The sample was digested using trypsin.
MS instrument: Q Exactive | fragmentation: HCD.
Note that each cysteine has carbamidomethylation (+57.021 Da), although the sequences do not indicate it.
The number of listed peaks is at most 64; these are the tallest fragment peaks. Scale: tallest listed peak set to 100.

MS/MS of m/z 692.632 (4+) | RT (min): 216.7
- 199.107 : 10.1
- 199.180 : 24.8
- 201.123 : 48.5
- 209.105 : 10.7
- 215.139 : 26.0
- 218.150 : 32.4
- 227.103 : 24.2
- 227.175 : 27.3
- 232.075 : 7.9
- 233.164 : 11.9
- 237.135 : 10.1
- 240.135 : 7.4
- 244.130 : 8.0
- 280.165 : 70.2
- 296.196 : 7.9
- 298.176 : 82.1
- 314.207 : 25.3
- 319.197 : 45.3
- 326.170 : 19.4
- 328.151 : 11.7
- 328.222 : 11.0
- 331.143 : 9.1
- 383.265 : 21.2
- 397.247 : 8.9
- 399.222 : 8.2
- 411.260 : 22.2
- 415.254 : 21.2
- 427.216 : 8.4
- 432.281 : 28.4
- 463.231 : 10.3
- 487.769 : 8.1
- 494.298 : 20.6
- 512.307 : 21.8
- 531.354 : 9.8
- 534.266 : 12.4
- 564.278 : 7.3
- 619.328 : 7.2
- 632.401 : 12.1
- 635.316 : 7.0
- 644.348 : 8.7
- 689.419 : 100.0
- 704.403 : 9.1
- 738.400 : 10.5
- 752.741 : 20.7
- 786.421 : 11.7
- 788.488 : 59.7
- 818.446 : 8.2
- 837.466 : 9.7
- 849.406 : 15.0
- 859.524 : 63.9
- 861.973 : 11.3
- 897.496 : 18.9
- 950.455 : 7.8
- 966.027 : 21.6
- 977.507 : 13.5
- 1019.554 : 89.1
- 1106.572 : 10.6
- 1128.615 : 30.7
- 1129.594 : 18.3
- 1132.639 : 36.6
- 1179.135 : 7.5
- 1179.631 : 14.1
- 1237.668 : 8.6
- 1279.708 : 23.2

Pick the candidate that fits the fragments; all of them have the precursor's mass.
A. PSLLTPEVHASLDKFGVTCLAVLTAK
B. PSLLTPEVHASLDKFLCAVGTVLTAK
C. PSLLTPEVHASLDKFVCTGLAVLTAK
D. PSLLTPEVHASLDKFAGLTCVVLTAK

Candidate B. Matches among the b and y ions: 22 for A, 27 for B, 22 for C and 22 for D.

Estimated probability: 0.99
Peak identities: y7 at 689.419 | y10 at 1019.554 | b3 at 298.176 | b3-H2O at 280.165 | y9 at 859.524 | y8 at 788.488 | y2-NH3 at 201.123 | y3 at 319.197 | y11 at 1132.639 | y2 at 218.150 | y21 2+ at 1128.615 | y4 at 432.281 | internal-LL at 227.175 | internal-LT at 215.139 | internal-SLL at 314.207 | internal-LL-CO at 199.180 | internal-PE at 227.103 | y12 at 1279.708 | b4 at 411.260 | b5 at 512.307 | y18 2+ at 966.027 | a4 at 383.265 | y4-NH3 at 415.254 | y21 3+ at 752.741 | b5-H2O at 494.298 | internal-PEV at 326.170 | y17 2+ at 897.496 | y22 2+ M+1 at 1179.631 | internal-PEVHA at 534.266 | y6 at 632.401 | y22 3+ at 786.421 | internal-TPE at 328.151 | y16 2+ at 861.973 | internal-LLT at 328.222 | internal-HA at 209.105 | b7 at 738.400 | internal-PEVH at 463.231 | internal-VH at 237.135 | internal-TP at 199.107 | y5 at 531.354 | b8 at 837.466 | y13 2+ at 704.403 | internal-CAV at 331.143 | y18 3+ at 644.348 | internal-TPEV at 427.216 | b15 2+ at 818.446 | b9 2+ at 487.769 | internal-DK at 244.130 | internal-SLL-H2O at 296.196 | internal-CA at 232.075 | y22 2+ at 1179.135